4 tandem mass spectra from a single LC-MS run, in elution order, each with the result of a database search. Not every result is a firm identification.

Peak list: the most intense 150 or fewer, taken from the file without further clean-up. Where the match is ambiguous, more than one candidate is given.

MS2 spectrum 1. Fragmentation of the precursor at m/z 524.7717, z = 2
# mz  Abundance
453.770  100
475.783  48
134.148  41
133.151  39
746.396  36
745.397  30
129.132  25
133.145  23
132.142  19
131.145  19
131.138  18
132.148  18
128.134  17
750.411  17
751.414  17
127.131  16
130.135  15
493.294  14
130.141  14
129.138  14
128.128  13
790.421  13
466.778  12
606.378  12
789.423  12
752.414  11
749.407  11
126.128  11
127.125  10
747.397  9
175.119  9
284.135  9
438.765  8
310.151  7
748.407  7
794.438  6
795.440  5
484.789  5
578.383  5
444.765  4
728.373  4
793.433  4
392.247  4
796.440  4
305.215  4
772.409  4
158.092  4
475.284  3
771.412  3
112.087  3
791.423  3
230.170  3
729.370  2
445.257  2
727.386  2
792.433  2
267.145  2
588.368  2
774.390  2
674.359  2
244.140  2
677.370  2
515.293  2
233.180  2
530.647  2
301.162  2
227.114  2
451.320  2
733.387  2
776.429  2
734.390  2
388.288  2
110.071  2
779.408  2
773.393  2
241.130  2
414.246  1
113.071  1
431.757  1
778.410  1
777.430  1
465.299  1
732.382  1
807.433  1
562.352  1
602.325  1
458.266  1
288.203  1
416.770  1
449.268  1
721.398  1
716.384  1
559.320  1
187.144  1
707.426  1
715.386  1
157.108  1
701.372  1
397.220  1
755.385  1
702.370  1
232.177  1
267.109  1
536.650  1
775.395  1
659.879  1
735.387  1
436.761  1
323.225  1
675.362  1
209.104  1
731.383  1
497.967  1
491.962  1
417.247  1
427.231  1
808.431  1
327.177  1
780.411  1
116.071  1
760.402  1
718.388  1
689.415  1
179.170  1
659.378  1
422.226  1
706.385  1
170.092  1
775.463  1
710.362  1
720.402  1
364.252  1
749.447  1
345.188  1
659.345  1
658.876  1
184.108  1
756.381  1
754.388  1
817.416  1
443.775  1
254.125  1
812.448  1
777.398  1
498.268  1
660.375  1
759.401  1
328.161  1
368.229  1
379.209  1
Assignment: unassigned

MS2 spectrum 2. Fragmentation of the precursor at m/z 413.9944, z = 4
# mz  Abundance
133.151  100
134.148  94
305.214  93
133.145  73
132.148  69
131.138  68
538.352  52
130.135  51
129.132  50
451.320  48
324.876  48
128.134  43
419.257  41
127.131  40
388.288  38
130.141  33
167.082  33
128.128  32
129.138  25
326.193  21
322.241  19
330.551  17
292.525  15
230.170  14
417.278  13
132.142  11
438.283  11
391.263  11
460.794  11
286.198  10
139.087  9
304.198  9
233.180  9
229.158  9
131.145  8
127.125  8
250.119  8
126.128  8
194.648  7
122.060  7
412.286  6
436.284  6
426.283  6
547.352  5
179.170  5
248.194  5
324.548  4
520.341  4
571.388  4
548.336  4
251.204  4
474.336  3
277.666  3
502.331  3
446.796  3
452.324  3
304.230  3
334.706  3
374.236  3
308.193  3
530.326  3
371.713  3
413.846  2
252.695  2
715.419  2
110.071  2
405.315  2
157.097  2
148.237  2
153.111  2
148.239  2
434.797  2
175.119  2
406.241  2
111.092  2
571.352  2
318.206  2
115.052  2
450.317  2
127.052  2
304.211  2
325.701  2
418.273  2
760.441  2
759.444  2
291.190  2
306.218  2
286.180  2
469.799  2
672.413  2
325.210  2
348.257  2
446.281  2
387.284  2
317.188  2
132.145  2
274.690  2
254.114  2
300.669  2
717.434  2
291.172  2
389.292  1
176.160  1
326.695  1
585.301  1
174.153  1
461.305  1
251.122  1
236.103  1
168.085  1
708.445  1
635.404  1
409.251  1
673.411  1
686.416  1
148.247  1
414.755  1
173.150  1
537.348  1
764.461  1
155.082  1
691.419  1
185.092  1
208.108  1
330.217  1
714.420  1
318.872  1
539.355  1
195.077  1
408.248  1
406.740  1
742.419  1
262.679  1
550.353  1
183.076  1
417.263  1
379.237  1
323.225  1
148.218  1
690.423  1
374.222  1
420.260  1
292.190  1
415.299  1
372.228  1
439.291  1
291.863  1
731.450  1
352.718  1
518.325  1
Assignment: unknown

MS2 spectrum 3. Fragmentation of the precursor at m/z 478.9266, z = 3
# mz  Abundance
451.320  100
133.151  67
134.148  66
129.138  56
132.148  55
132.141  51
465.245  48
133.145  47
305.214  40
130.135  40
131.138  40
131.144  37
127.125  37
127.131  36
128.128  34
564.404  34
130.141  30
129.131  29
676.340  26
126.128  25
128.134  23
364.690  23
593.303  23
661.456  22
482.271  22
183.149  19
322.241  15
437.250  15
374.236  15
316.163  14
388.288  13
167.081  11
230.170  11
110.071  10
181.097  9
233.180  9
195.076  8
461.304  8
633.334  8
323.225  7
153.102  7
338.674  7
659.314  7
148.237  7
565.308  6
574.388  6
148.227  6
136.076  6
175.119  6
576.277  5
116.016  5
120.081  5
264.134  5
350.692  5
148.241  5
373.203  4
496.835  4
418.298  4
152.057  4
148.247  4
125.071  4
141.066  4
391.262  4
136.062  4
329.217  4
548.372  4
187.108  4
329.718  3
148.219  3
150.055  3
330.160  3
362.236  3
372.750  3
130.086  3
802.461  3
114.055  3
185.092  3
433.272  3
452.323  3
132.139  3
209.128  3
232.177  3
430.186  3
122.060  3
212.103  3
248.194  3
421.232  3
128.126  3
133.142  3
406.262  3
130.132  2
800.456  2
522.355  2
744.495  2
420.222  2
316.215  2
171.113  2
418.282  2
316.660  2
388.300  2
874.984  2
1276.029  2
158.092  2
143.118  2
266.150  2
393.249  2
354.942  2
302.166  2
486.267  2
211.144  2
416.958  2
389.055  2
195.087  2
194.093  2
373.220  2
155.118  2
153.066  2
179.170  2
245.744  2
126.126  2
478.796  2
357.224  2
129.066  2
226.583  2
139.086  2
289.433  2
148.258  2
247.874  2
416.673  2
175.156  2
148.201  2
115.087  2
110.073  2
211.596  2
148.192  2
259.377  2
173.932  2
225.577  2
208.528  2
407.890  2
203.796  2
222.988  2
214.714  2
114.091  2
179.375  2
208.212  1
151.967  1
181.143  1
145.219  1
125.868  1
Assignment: not identified

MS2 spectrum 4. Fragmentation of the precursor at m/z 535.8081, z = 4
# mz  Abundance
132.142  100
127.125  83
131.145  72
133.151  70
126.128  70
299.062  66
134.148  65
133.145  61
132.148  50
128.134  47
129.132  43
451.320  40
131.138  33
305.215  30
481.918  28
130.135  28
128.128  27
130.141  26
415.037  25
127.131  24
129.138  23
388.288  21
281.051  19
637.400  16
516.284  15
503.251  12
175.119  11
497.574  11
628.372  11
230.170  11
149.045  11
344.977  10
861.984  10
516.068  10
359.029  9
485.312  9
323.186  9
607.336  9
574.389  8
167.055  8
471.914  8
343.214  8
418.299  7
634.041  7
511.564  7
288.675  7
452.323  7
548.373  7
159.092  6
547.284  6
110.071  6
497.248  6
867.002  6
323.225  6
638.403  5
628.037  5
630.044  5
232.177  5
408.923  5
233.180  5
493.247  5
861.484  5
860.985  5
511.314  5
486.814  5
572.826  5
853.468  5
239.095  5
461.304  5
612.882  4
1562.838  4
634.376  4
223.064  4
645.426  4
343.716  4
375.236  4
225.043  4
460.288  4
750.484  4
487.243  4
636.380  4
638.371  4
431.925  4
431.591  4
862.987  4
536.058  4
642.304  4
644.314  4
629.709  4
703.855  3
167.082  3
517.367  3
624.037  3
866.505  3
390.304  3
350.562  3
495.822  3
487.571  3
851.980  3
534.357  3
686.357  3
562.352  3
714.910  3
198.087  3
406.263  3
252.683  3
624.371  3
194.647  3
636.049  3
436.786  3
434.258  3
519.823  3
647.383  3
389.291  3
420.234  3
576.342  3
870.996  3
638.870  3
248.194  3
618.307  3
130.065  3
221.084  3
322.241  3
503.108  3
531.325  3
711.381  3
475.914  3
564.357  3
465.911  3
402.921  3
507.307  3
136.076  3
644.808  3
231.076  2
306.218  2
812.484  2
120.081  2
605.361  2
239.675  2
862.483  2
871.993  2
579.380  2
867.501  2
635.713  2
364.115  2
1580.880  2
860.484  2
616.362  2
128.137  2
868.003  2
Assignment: (+304.21)-RDS(+79.97)K(+304.21)TNIWK(+304.21) (0.30)
Peak assignments: y1 +K(+304.21) = 451.320, y2 +W = 637.400, y3 +I = 750.484, b2 +(+304.21)-RD = 576.342, b2++ = 288.675, b3-H3PO4++ = 323.186, precursor-H3PO4++++ = 511.314, immonium W = 159.092, whole tag = 305.215, reporter ion = 126.128, reporter ion = 127.125, reporter ion = 127.131, reporter ion = 128.128, reporter ion = 128.134, reporter ion = 128.137, reporter ion = 129.132, reporter ion = 129.138, reporter ion = 130.135, reporter ion = 130.141, reporter ion = 131.138, reporter ion = 131.145, reporter ion = 132.142, reporter ion = 132.148, reporter ion = 133.145, reporter ion = 133.151, reporter ion = 134.148, whole tag 13C = 306.218, y1 13C = 452.323, precursor-H3PO4++++ 13C = 511.564, y2 13C = 638.403

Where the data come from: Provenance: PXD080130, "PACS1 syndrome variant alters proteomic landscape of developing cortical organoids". Biological source: Homo sapiens. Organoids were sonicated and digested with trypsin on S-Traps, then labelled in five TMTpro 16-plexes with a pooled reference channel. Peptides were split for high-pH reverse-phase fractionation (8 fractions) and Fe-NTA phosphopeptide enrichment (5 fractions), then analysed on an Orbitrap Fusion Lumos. Experimental condition: material: cortical organoids. The proteins underwent trypsin digestion. Acquisition details: instrument Orbitrap Fusion Lumos, fragmentation HCD.